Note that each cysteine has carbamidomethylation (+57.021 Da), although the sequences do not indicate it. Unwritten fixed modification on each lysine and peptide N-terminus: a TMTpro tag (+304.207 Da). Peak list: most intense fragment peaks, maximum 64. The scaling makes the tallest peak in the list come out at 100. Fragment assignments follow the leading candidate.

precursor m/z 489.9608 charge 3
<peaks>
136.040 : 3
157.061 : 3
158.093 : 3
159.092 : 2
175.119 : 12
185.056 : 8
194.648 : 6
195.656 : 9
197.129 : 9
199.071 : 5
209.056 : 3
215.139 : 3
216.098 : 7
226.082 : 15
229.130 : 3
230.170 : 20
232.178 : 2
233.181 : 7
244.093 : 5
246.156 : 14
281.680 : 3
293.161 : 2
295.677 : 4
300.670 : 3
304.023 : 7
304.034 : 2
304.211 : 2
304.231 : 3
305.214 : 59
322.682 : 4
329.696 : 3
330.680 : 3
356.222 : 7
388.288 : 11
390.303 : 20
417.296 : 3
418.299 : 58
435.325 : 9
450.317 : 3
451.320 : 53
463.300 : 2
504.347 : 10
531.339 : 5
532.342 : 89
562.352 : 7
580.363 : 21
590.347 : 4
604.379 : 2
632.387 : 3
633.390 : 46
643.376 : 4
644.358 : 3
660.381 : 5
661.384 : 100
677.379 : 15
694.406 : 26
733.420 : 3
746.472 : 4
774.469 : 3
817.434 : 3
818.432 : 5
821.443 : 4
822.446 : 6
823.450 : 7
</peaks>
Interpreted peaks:
  451.320 y1 +K
  580.363 y2 +E
  694.406 y3 +N
  418.299 b1 +L
  532.342 b2 +N
  661.384 b3 +E
  774.469 b4 +I
  562.352 y2-18
  281.680 y2-18^2
  677.379 y3-17
  643.376 b3-18
  644.358 b3-17
  390.303 a1
  504.347 a2
  633.390 a3
  746.472 a4
  216.098 int(NE-28)
  226.082 int(NE-18)
  244.093 int(NE)
  305.214 intact tag
Top candidate: LNEINEK
Chance of being right: 0.99
Also possible: n/a
Modified residues: only the fixed ones; Chemical formula: C52[13C]14H112N12[15N]4O20; Bond coverage: 6 of 6; Protein match: Carbamoyl-phosphate synthase [ammonia], mitochondrial (Cps1, P07756); Protein positions: 554-560; Organism: Rattus norvegicus; Order not shown by the fragments: none

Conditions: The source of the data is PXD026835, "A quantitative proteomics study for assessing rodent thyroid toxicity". Sample source (organism): Rattus norvegicus. Sample details: strain: Wistar (RjHan:WI), male; material: liver; fraction: 1. Peptides were generated by digestion with trypsin. The measurements used Q Exactive HF as the mass spectrometer and HCD for fragmentation.